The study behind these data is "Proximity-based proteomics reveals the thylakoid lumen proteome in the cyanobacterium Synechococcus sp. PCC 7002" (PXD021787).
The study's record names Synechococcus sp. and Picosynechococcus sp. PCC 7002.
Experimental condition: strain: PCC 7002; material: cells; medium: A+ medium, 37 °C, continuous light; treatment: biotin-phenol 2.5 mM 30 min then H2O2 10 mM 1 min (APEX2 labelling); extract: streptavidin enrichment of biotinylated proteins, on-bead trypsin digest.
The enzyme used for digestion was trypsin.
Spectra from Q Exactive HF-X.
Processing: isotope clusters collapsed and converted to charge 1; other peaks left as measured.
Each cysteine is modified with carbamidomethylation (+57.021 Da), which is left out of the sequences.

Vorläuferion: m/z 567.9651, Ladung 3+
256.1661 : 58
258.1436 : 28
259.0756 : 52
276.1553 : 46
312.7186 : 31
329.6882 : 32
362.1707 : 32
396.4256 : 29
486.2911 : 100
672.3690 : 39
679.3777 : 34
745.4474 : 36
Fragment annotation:
b3 256.17
y2-H2O 258.14
y2 276.16
y4 486.29
y6 672.37
Leading candidate: AALKEAFNNAADPLEK - fairly confident, 90%
Modifications: none
Chemical formula: C75H120N20O25
Precursor mass error: +0.1 ppm
Share of listed intensity explained: 52%
Bonds covered: 4 of 15
Protein: Small ribosomal subunit protein uS14 (rpsN, B1XNV8)
Location: 25-40
Precursor neutral mass: 1700.873 Da